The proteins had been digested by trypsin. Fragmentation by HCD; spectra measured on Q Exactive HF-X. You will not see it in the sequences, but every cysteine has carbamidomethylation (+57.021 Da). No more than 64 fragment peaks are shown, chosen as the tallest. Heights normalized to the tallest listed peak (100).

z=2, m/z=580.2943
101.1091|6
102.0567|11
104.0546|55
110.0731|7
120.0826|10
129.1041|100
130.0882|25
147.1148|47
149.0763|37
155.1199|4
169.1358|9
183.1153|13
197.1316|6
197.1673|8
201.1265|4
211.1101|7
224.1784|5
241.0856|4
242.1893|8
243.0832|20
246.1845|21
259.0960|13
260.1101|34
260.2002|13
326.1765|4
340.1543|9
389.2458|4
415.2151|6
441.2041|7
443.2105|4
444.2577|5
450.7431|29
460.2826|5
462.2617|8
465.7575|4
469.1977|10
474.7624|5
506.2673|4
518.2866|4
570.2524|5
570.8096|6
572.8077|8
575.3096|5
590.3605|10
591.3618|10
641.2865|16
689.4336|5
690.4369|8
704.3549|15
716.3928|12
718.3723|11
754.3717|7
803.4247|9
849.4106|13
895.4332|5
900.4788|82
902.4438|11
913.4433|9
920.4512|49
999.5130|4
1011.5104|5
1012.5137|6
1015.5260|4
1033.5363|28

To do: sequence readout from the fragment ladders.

Charge 2+ and m/z 580.2943 put the neutral mass of the precursor at 1158.574 Da.

We read the y series from the C-terminus, starting from water plus a proton (19.018):
y1 147.1148: +128.0970 = K
y2 260.2002: +113.0854 = L/I
y4 460.2826: +200.0824 = a mass that would fit A + E
y5 575.3096: +115.0270 = D
y6 704.3549: +129.0453 = E
y7 803.4247: +99.0698 = V
y8 900.4788: +97.0541 = P
Intact peptide (MH+) less the final y ion: 259.10 = a mass that would fit C(+57.02) + V, or M + Q

Result: <gap 259.10>PVED<gap 200.0824>LK, incomplete where a mass is shown. Each L may be isoleucine.

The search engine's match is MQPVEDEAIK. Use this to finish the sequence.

259.10 Da is MQ, whose residues add up to 259.099.
200.0824 Da is EA, whose residues add up to 200.080.
The peptide's calculated mass is 1158.559 Da.

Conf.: confident
Explained peaks: 101.1091 [immonium K] | 102.0567 [immonium E] | 104.0546 [immonium M] | 129.1041 [y1-H2O] | 130.0882 [y1-NH3] | 147.1148 [y1] | 242.1893 [y2-H2O] | 243.0832 [b2-NH3] | 260.1101 [b2] | 260.2002 [y2] | 326.1765 [internal PVE] | 441.2041 [internal PVED] | 450.7431 [y8 2+] | 460.2826 [y4] | 575.3096 [y5] | 641.2865 [internal PVEDEA] | 704.3549 [y6] | 803.4247 [y7] | 900.4788 [y8] | 1011.5104 [y9-NH3] | 1012.5137 [y9-NH3 isotope]